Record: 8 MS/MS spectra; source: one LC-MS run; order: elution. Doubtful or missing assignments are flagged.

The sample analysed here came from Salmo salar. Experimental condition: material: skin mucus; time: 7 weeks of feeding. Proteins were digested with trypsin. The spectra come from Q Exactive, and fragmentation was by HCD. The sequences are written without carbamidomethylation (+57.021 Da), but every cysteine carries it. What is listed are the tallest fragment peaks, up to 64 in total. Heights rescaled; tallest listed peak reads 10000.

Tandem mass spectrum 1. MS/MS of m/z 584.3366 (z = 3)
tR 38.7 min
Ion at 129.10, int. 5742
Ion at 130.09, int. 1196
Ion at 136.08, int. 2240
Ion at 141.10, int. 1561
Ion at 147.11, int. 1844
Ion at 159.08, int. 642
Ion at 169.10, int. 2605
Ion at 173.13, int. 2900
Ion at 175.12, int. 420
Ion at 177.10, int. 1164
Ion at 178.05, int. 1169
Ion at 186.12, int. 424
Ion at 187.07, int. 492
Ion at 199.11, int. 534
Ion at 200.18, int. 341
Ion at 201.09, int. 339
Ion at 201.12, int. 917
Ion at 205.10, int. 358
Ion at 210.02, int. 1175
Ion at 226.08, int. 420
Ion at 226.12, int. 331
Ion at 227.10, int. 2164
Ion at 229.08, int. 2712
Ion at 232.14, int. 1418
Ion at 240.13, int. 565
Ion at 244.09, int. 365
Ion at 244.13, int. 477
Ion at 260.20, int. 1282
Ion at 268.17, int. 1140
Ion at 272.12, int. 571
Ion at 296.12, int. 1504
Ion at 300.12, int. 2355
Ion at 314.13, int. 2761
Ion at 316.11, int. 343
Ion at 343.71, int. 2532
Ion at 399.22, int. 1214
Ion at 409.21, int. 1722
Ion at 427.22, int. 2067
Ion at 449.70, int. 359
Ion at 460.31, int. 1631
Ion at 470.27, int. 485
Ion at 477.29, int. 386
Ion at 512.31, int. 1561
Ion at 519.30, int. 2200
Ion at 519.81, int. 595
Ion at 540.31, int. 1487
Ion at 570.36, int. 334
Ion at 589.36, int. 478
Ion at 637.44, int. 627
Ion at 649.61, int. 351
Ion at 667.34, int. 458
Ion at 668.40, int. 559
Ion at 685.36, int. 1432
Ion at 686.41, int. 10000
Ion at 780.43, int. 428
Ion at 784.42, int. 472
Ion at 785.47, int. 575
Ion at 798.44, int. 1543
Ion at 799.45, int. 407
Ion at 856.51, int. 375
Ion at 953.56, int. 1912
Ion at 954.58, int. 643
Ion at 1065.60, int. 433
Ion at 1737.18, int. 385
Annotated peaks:
147.11,y1 +K
260.20,y2 +L
460.31,y4 +SL
589.36,y5 +E
686.41,y6 +P
343.71,y6^2+
785.47,y7 +V
856.51,y8 +A
953.56,y9 +P
477.29,y9^2+
229.08,b2 +[Acetyl]-AD
300.12,b3 +A
798.44,b7
1065.60,b10 +PAV
129.10,y1-H2O
130.09,y1-NH3
668.40,y6-H2O
667.34,b6-H2O
780.43,b7-H2O
201.09,a2
272.12,a3
141.10,internal PA-CO
159.08,internal DA-CO
169.10,internal PA
173.13,internal SL-CO
187.07,internal DA
199.11,internal PE-CO
201.12,internal SL
227.10,internal PE
268.17,internal PAV
296.12,internal PES-H2O
314.13,internal PES
316.11,internal DAE
427.22,internal PESL
540.31,internal PESLL
Best candidate: [Acetyl]-ADAEKKLPAVPESLLK
Reliability: 99%
Next best: none
Molecular formula: C79H135N19O25
Matched intensity: 71%
Cleavages seen: 10 of 15

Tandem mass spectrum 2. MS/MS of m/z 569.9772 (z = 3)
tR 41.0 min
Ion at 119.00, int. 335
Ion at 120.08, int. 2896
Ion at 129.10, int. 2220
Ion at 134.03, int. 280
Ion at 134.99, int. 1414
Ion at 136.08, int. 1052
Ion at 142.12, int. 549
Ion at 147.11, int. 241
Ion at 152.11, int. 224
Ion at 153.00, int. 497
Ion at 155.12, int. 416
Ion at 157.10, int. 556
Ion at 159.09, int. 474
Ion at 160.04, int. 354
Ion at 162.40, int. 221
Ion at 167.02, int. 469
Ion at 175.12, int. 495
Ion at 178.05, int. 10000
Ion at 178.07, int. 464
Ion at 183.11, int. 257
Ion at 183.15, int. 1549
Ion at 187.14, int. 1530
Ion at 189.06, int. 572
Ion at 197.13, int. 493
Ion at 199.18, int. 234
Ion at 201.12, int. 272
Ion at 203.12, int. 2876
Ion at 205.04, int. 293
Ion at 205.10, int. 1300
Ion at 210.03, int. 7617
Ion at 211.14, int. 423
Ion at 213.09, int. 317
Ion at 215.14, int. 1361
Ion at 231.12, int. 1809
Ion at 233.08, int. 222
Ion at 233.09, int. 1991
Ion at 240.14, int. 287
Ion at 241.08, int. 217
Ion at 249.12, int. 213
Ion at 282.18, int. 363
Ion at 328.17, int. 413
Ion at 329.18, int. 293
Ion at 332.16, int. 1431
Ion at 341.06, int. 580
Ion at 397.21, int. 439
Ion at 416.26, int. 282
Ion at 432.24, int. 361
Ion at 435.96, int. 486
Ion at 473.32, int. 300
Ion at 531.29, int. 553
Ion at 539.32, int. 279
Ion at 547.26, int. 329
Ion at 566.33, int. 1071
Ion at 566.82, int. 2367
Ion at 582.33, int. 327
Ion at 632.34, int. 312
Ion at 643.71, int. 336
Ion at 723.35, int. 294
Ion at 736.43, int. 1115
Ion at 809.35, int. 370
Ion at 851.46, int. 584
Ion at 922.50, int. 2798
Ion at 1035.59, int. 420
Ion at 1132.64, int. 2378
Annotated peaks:
147.11,y1 +K
566.33,y4 +YQK
736.43,y6 +GL
851.46,y7 +D
922.50,y8 +A
1035.59,y9 +I
1132.64,y10 +P
566.82,y10^2+
632.34,y11^2+ +M
215.14,b2 +IT
129.10,y1-H2O
197.13,b2-H2O
328.17,b3-H2O
187.14,a2
332.16,internal TMV
397.21,internal PIAD
136.08,imm. Y
Best candidate: ITMVMPIADGLYQKK
Reliability: 99%
Next best: none
Molecular formula: C77H130N18O21S2
Matched intensity: 31%
Cleavages seen: 9 of 14

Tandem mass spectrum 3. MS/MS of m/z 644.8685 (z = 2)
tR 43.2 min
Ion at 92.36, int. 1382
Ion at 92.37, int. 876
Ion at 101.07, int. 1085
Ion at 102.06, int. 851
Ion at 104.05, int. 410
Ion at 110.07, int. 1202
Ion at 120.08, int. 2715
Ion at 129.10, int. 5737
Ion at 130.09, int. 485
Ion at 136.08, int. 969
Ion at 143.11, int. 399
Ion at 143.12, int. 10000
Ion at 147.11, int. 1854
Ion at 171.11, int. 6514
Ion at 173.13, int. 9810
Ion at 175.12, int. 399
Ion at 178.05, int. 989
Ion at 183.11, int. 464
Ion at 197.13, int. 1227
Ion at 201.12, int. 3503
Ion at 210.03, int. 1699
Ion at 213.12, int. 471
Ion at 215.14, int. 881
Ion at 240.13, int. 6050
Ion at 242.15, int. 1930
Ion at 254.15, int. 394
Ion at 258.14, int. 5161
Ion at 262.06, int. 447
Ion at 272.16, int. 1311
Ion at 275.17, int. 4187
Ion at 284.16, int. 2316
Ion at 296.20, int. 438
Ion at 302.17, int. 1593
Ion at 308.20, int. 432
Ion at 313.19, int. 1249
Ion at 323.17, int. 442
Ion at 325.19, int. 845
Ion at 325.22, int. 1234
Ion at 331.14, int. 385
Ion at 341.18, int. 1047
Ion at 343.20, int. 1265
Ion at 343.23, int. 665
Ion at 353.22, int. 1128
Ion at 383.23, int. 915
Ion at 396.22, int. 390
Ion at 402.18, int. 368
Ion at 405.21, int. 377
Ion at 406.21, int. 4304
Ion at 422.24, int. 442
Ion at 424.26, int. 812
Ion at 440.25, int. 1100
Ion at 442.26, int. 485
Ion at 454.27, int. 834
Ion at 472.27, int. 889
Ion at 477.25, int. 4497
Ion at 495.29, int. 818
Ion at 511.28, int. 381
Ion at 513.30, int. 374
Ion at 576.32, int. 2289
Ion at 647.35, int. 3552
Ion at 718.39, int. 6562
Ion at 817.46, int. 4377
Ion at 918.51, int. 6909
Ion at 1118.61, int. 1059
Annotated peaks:
147.11,y1 +K
275.17,y3 +GA
406.21,y4 +M
477.25,y5 +A
576.32,y6 +V
647.35,y7 +A
718.39,y8 +A
817.46,y9 +V
918.51,y10 +T
1118.61,y12 +SI
171.11,b2 +GI
258.14,b3 +S
472.27,b5 +IT
129.10,y1-H2O
130.09,y1-NH3
201.12,y2-NH3
240.13,b3-H2O
353.22,b4-H2O
454.27,b5-H2O
143.12,a2
197.13,internal IT-H2O
215.14,internal IT
242.15,internal VAA
254.15,internal TVA-H2O
272.16,internal TVA
284.16,internal SIT-H2O
302.17,internal SIT
313.19,internal AAVA
331.14,internal AMGA
343.20,internal TVAA
104.05,imm. M
Best candidate: GISITVAAVAMGAK
Reliability: 99%
Next best: none
Molecular formula: C56H101N15O17S
Matched intensity: 72%
Cleavages seen: 11 of 13

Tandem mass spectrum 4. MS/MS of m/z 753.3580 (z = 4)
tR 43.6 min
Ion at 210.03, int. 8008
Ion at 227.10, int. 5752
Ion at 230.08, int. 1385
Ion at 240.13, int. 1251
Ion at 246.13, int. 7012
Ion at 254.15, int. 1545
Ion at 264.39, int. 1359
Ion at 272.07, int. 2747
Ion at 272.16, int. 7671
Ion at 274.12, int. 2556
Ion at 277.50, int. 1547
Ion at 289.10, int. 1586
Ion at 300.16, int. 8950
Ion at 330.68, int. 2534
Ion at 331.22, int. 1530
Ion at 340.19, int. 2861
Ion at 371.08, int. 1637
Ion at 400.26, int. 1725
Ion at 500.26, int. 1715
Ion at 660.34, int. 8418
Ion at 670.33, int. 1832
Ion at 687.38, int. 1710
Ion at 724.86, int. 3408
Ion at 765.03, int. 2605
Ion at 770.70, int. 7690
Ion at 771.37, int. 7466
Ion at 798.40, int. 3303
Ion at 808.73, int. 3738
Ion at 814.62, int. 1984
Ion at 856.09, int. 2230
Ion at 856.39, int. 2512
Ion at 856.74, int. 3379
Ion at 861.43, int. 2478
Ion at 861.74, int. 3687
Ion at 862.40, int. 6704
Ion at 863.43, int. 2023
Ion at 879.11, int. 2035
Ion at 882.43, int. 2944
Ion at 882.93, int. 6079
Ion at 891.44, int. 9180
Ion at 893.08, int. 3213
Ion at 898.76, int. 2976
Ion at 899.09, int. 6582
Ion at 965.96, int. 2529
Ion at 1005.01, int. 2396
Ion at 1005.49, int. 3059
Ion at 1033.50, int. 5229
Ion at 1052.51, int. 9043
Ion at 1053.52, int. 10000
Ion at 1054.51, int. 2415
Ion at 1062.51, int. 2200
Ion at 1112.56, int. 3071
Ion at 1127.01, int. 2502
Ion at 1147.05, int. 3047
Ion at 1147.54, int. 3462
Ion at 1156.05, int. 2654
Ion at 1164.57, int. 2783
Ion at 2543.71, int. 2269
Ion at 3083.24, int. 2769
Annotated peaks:
331.22,y2 +RR
660.34,y5 +EAE
330.68,y5^2+
724.86,y11^2+
798.40,y12^2+ +F
891.44,y13^2+ +W
1005.01,y15^2+ +NI
670.33,y15^3+
1062.51,y16^2+ +D
770.70,y18^3+ +GE
861.74,y20^3+ +CL
300.16,b3 +[Acetyl]-SGL
882.43,y13-H2O^2+
882.93,y13-NH3^2+
1053.52,y16-H2O^2+
1147.05,y18-NH3^2+
272.16,a3
Best candidate: [Acetyl]-SGLQCLGEDNIWFEKPRYDEAERR
Reliability: 90%
Next best: none
Molecular formula: C130H196N38O43S
Matched intensity: 38%
Cleavages seen: 10 of 23

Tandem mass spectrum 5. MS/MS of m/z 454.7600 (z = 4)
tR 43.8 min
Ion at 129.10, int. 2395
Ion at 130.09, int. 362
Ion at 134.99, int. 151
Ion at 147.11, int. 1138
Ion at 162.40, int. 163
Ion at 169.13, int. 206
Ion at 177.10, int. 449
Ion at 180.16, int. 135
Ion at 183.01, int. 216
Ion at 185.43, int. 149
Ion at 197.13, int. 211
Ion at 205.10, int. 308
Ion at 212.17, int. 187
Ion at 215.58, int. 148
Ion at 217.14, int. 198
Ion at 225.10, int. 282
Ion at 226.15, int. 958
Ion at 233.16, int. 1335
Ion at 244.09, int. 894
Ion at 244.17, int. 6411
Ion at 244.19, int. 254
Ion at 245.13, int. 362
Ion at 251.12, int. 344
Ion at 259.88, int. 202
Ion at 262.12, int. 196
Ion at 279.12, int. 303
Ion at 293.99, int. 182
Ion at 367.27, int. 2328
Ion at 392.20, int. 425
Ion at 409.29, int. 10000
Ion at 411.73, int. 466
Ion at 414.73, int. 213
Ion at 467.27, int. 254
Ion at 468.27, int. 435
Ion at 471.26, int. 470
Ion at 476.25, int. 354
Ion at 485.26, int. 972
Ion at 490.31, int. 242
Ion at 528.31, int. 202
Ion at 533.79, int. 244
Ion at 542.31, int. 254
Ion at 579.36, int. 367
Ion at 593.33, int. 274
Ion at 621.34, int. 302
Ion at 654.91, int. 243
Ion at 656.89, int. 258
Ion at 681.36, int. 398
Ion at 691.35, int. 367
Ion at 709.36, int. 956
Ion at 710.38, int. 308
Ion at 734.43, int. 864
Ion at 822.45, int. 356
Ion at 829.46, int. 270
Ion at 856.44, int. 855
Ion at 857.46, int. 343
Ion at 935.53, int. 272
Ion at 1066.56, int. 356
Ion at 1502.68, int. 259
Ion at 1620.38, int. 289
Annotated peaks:
147.11,y1 +K
244.17,y2 +P
490.31,y4 +FV
621.34,y5 +M
734.43,y6 +L
656.89,y11^2+
485.26,b9^2+
129.10,y1-H2O
130.09,y1-NH3
226.15,y2-H2O
476.25,b9-H2O^2+
233.16,a2
244.09,internal GGE
262.12,internal FGG
392.20,internal LMF
Best candidate: IFGGEIKSHILMFVPK
Reliability: 90%
Next best: none
Molecular formula: C87H138N20O20S
Matched intensity: 40%
Cleavages seen: 7 of 15

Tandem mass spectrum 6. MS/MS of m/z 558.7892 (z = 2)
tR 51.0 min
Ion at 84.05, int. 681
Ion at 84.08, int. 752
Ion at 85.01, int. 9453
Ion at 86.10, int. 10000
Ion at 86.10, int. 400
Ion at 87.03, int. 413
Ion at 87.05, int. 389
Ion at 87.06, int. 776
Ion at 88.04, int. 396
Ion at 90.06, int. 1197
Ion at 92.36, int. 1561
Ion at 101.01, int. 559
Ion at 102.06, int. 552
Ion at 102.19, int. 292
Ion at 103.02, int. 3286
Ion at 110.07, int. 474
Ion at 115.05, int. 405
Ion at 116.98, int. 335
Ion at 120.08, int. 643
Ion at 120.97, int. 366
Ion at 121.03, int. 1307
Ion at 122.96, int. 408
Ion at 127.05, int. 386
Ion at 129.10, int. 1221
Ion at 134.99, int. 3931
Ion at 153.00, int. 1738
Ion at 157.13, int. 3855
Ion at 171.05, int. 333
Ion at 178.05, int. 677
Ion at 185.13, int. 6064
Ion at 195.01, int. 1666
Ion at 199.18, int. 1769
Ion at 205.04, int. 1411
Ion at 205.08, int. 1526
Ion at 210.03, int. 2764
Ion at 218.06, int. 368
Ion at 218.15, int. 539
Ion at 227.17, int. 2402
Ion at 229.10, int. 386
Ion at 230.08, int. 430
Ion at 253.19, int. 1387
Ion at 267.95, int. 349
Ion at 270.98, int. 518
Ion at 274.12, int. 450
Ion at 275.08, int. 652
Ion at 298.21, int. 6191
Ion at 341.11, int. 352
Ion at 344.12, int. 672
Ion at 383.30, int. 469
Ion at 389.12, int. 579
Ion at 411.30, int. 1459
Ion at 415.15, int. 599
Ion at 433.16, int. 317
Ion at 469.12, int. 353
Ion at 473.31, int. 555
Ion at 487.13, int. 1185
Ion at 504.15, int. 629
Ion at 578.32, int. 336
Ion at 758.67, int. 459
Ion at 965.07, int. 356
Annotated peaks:
90.06,y1 +A
205.08,y2 +D
433.16,y5 +GGN
185.13,b2 +AL
298.21,b3 +L
411.30,b4 +L
157.13,a2
383.30,a4
275.08,internal CGG
344.12,internal GGND
389.12,internal CGGN
86.10,imm. L/I
87.06,imm. N
88.04,imm. D
Best candidate: ALLLLCGGNDA
Reliability: 99%
Next best: none
Molecular formula: C47H81N13O16S
Matched intensity: 41%
Cleavages seen: 6 of 10

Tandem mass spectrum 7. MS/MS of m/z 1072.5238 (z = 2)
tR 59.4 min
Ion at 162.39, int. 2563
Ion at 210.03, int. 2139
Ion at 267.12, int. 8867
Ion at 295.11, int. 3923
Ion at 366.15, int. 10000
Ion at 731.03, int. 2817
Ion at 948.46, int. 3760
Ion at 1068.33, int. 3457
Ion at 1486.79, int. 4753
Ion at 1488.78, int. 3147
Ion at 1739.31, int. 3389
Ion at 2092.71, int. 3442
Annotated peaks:
1486.79,y13
295.11,b2 +MY
366.15,b3 +A
267.12,a2
Best candidate: MYAYEPSDIQLLLSNMQK
Reliability: 60%
Next best: none

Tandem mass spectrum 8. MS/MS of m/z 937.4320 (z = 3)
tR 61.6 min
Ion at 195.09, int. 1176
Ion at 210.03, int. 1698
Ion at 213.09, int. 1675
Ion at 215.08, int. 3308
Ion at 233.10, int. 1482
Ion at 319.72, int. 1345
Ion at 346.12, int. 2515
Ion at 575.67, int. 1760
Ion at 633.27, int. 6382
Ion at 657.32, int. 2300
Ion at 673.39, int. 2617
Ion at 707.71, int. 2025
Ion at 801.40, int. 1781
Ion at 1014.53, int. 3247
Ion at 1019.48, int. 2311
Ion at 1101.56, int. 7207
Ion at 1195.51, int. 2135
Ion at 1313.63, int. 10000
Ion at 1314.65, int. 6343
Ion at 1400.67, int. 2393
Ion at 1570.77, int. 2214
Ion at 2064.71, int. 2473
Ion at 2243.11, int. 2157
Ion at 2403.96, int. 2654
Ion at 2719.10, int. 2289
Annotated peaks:
673.39,y6
1014.53,y9 +PED
1101.56,y10 +S
1313.63,y12 +PD
657.32,y12^2+
1400.67,y13 +S
1570.77,y15 +GL
233.10,b2 +MT
215.08,b2-H2O
346.12,b3-H2O
213.09,internal PD
633.27,internal PSWFD
Best candidate: MTMPSWFDLMGLSPDSPEDEAGIKR
Reliability: 90%
Next best: none
Molecular formula: C122H188N30O40S3
Matched intensity: 60%
Cleavages seen: 7 of 24